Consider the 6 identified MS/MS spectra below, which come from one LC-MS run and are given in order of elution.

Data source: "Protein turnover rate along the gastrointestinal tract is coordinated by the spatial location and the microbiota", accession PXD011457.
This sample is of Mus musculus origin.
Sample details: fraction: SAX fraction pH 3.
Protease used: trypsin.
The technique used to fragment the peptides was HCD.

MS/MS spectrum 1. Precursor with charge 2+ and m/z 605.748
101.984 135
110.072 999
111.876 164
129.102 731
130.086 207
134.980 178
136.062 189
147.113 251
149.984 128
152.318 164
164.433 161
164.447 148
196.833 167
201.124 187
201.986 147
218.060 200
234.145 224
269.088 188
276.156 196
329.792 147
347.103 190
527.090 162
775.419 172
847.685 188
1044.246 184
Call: C(+57.02)GETVESGDEK, 0.90
From protein: Lariat debranching enzyme (Dbr1, Q923B1)
Protein positions: 499-509
Taxon: Mus musculus
Residues whose order the peaks leave open: C1-G2, T4-D9
Marked peaks: 129.10 -> y1-H2O; 147.11 -> y1; 130.09 -> y1-NH3; 218.06 -> b2; 276.16 -> y2; 347.10 -> b3

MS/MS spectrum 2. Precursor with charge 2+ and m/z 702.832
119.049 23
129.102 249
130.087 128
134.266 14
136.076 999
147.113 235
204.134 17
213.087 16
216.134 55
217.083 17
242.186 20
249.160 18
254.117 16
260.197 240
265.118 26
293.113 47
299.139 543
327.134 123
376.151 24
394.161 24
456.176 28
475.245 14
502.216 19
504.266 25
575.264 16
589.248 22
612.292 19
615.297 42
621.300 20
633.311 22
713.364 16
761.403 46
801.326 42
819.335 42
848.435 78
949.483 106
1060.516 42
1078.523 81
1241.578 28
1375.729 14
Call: YYETSKEEDLK, 0.99
From protein: Formin-1 (Fmn1, Q05860)
Protein positions: 1120-1130
Taxon: Mus musculus
Residues whose order the peaks leave open: E8-D9
Marked peaks: 136.08 -> Imm-Y; 299.14 -> a2; 129.10 -> y1-H2O; 260.20 -> y2; 147.11 -> y1; 130.09 -> y1-NH3; 327.13 -> b2; 949.48 -> y8; 1078.52 -> y9; 848.44 -> y7; 216.13 -> int. SK; 293.11 -> int. YE; 761.40 -> y6; 1060.52 -> y9-H2O; 615.30 -> y5-H2O; 456.18 -> b3; 1241.58 -> y10; 265.12 -> int. YE-CO; 504.27 -> y4; 376.15 -> int. YET-H2O; 394.16 -> int. YET; 633.31 -> y5; 242.19 -> y2-H2O; 621.30 -> y10²⁺; 612.29 -> y10-H2O²⁺; 502.22 -> int. KEED; 475.25 -> y8²⁺

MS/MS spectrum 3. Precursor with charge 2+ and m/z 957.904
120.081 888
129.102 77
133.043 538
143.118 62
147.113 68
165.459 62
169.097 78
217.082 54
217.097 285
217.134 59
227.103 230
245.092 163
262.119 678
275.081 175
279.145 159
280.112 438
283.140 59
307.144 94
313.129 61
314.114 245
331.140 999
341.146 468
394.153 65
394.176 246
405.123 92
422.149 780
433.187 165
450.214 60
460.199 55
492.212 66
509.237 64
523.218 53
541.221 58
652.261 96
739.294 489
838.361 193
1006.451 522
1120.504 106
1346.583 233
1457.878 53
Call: FNC(+57.02)FPENPAVSEESC(+57.02)K, 0.99
From protein: Sucrase-isomaltase, intestinal (Mgam2-ps, A0A571BDS5)
Protein positions: 916-931
Taxon: Mus musculus
Residues whose order the peaks leave open: F1-N2, P5-E6, P8-A9
Marked peaks: 120.08 -> Imm-F; 422.15 -> b3; 262.12 -> b2; 133.04 -> Imm-C(cam); 1006.45 -> y9; 739.29 -> y6; 341.15 -> int. PEN; 394.18 -> y3; 1346.58 -> y12; 227.10 -> int. PE; 838.36 -> y7; 275.08 -> int. NC(+57.02); 245.09 -> b2-NH3; 1120.50 -> y10; 652.26 -> y5; 307.14 -> y2; 405.12 -> b3-NH3; 169.10 -> int. PA; 129.10 -> y1-H2O; 147.11 -> y1; 394.15 -> a3; 509.24 -> int. PENPA; 283.14 -> int. NPA; 217.08 -> int. SE; 523.22 -> y4

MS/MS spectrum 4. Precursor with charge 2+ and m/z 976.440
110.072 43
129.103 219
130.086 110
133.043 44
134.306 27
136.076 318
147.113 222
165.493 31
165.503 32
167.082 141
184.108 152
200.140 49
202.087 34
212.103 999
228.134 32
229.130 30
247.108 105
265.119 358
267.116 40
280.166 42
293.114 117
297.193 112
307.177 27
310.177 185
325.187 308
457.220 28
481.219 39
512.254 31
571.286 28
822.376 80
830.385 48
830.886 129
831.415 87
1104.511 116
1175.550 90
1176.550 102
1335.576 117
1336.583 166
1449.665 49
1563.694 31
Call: EYPNIC(+57.02)AGTDRYAMYK, 0.99
From protein: Uridine phosphorylase 1 (Upp1, P52624)
Protein positions: 85-100
Taxon: Mus musculus
Residues whose order the peaks leave open: E1-Y2, P3-I5, G8-D10, R11-Y12, A13-M14
Marked peaks: 265.12 -> a2; 136.08 -> Imm-Y; 325.19 -> int. PNI; 147.11 -> y1; 129.10 -> y1-H2O; 310.18 -> y2; 1336.58 -> y11+i; 1335.58 -> y11; 293.11 -> b2; 1104.51 -> y9; 130.09 -> y1-NH3; 1176.55 -> y10+i; 1175.55 -> y10; 831.42 -> y6; 830.39 -> y14²⁺; 133.04 -> Imm-C(cam); 512.25 -> y4

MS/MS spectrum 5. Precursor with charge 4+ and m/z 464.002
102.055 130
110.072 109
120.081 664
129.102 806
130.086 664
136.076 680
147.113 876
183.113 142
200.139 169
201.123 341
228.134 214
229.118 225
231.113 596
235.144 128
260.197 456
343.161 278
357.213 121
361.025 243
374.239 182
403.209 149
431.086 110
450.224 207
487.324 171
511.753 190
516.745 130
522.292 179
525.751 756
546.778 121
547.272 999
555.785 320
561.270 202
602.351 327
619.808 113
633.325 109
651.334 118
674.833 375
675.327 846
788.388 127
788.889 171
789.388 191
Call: QFYRARMNALDLNLK, 0.90
From protein: Heme oxygenase 2 (Hmox2, O70252)
Protein positions: 199-213
Taxon: Mus musculus
Residues whose order the peaks leave open: Q1-L10
Marked peaks: 147.11 -> y1; 675.33 -> b11-NH3²⁺; 129.10 -> y1-H2O; 525.75 -> b8-NH3²⁺; 136.08 -> Imm-Y; 120.08 -> Imm-F; 130.09 -> y1-NH3; 260.20 -> y2; 674.83 -> b11-H2O²⁺; 201.12 -> int. LD-CO; 602.35 -> y5; 343.16 -> int. DLN; 229.12 -> int. LD; 228.13 -> int. LN; 561.27 -> b9-NH3²⁺; 789.39 -> b13-NH3²⁺+i; 374.24 -> y3; 487.32 -> y4; 788.89 -> b13-NH3²⁺; 200.14 -> int. LN-CO; 403.21 -> b6-NH3²⁺; 357.21 -> y3-NH3

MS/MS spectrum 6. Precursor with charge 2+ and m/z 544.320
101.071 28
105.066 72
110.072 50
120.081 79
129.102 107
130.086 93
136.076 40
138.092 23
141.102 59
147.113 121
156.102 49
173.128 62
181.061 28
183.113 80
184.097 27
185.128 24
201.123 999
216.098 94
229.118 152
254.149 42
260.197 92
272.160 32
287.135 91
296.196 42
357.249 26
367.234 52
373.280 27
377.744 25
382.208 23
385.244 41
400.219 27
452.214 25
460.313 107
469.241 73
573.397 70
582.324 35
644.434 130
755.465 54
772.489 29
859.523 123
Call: DLSQALSLIK, 0.99
From protein: Rho guanine nucleotide exchange factor 18 (Arhgef18, Q6P9R4)
Protein positions: 664-673
Taxon: Mus musculus
Residues whose order the peaks leave open: D1-L2
Marked peaks: 201.12 -> a2; 229.12 -> b2; 644.43 -> y6; 859.52 -> y8; 147.11 -> y1; 460.31 -> y4; 129.10 -> y1-H2O; 216.10 -> int. SQ; 130.09 -> y1-NH3; 260.20 -> y2; 287.14 -> int. SQA; 573.40 -> y5; 755.47 -> y7-NH3; 254.15 -> int. ALS-H2O; 385.24 -> int. ALSL; 272.16 -> int. ALS; 772.49 -> y7; 101.07 -> Imm-Q; 400.22 -> int. LSQA; 373.28 -> y3; 377.74 -> y7-H2O²⁺; 185.13 -> int. AL